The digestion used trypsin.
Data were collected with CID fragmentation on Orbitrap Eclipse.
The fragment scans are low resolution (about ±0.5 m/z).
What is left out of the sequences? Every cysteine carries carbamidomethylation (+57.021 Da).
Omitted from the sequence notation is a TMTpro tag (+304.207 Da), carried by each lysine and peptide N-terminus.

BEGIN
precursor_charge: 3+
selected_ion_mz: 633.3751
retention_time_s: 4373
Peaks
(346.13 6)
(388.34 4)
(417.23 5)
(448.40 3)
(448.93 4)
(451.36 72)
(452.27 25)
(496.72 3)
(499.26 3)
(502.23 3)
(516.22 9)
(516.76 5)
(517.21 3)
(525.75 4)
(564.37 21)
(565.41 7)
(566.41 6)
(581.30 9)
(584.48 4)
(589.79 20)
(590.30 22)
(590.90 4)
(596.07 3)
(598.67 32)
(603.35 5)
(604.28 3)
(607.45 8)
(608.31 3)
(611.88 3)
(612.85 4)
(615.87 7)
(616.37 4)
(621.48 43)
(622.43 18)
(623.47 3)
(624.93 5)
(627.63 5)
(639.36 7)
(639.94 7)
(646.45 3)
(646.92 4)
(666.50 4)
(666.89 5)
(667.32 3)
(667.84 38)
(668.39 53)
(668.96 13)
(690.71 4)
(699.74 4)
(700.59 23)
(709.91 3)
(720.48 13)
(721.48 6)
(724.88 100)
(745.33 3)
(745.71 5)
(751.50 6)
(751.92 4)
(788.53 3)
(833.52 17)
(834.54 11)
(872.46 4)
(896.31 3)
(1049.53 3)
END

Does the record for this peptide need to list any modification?
None.

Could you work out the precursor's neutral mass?
Multiplying (m/z − 1.00728) by 3 gives a neutral mass of 1897.103 Da.

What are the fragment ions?
y1 +K 451.36 | y2 +L 564.37 | y3 +G 621.48 | b6 833.52 | b8 +SE 1049.53 | b11^2 +EVG 667.84 | b12^2 +L 724.88 | b8-18^2 516.22 | y8^2 or b9^2 589.79 | y4 or b5 720.48 | y1 isotope 452.27 | y2 isotope 565.41 | y3 isotope 622.43 | b6 isotope 834.54

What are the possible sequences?
TGGTVISEEVGLK
Confidence: 99%

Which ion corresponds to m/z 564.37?
The ion at m/z 564.37 is y2, corresponding to the last 2 residues (LK), charge 1+.

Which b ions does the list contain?
b6, b8, b11 and b12.

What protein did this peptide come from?
Chaperonin GroEL (groL, A0ABY3WTB7), residues 294 to 306; it is shared, with other genes numbering 1.

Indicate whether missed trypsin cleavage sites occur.
No site was missed.